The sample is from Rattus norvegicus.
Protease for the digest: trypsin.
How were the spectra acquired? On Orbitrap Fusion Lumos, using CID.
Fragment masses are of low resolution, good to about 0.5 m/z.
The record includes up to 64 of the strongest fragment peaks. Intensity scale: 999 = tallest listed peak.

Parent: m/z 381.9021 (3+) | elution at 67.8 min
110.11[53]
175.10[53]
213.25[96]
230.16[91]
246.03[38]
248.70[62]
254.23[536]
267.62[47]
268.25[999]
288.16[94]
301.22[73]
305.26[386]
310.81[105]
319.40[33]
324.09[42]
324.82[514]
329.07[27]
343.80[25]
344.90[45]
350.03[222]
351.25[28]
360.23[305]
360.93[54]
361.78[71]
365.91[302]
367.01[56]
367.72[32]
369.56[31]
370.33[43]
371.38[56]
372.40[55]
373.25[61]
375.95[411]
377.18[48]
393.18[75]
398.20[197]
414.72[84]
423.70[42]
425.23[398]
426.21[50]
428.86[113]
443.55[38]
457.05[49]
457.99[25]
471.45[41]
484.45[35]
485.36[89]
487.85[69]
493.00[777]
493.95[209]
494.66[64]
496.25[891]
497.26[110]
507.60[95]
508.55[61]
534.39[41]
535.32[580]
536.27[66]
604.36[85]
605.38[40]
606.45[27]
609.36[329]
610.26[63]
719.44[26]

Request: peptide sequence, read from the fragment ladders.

From precursor m/z 381.9021 and charge 3+, the neutral mass comes to 1142.684 Da.

y ions: C-terminus first, starting mass water plus a proton (19.018):
y1 175.10: +156.08 = R
y2 288.16: +113.06 = L/I
y3 425.23: +137.07 = H
y4 496.25: +71.02 = A
y5 609.36: +113.11 = L/I
Interval from the last y ion to the full peptide (MH+): 534.33 = a stretch that the mass alone does not identify

b ions in order from the N-terminus, measured from a proton (1.007):
b1 301.22: +300.21 = A with the terminal +229.16
b2 398.20: +96.98 = P
b3 535.32: +137.12 = H
b5 719.44: +184.12 = possibly A + L/I, or P + S
Last b ion to MH+ minus water: 406.24 = a stretch that the mass alone does not identify

The peptide [TMT6plex]-APHLAHLR is the match, with a theoretical mass of 1142.688 Da. The ladders do not distinguish L from I.

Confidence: 0.99
Explained peaks: 110.11 Imm-H | 175.10 y1 | 213.25 y3^2 | 248.70 y4^2 | 268.25 b3^2 | 288.16 y2 | 301.22 b1 | 305.26 y5^2 | 324.82 b4^2 | 360.23 b5^2 | 375.95 p-H2O^3 | 398.20 b2 | 425.23 y3 | 426.21 y3 13C | 428.86 b6^2 | 485.36 b7^2 | 496.25 y4 | 497.26 y4 13C | 535.32 b3 | 536.27 b3 13C | 609.36 y5 | 610.26 y5 13C | 719.44 b5